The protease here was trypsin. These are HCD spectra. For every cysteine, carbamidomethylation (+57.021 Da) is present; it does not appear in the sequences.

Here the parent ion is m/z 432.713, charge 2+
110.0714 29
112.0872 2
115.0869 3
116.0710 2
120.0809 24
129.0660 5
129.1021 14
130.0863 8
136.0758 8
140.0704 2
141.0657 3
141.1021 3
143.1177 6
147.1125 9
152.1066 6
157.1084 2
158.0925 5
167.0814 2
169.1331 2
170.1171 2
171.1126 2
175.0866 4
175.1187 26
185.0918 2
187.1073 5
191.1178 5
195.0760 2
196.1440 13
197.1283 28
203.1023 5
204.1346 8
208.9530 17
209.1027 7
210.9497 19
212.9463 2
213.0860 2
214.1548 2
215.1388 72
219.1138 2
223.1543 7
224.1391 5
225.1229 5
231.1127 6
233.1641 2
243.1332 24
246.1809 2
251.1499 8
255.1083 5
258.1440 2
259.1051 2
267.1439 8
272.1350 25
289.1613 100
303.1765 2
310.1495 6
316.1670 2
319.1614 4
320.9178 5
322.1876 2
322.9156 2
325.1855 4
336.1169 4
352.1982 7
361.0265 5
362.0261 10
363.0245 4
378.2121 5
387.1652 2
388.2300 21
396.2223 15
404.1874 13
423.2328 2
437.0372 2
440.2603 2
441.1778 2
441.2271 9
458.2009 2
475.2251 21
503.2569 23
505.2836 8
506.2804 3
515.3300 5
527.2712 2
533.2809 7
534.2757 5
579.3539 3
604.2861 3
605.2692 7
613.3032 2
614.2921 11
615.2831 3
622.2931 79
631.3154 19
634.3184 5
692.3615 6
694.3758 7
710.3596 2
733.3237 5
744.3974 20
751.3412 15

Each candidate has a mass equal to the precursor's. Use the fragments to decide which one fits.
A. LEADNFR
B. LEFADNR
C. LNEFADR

Answer: B
The b and y ion matches total 5 for A, 7 for B and 2 for C.

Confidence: near certain
Ion assignments:
112.0872  imm R-NH3
120.0809  imm F
157.1084  y1-H2O
158.0925  y1-NH3
175.1187  y1
191.1178  int(FA-CO)
215.1388  a2
219.1138  int(FA)
225.1229  b2-H2O
243.1332  b2
272.1350  y2-NH3
289.1613  y2
387.1652  y3-NH3
404.1874  y3
458.2009  y4-NH3
475.2251  y4
604.2861  y5-H2O
605.2692  y5-NH3
622.2931  y5
733.3237  y6-H2O
751.3412  y6